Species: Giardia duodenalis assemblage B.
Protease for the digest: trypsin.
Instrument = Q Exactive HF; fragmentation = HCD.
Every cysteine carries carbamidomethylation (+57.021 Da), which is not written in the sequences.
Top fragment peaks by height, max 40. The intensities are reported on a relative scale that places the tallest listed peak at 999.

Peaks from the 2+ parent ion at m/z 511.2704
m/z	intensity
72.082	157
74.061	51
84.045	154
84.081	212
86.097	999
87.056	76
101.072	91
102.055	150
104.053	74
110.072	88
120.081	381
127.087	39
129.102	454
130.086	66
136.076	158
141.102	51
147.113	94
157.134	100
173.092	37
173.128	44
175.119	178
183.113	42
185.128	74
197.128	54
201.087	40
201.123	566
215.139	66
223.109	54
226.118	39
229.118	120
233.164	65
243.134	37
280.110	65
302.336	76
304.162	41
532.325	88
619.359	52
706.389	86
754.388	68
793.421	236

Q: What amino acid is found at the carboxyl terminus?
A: Arginine (R).

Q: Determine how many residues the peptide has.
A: 9 residues in total.

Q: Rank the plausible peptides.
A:
* DLSSSPFLR (0.99)

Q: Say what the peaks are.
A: Imm-L/I (86.097), Imm-F (120.081), y1 (175.119), a2 (201.123), b2 (229.118), y4 (532.325), y5 (619.359), y6 (706.389), y7 (793.421)

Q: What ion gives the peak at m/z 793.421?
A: Peak at m/z 793.421, assigned y7: the last 7 residues (SSSPFLR), charge 1+.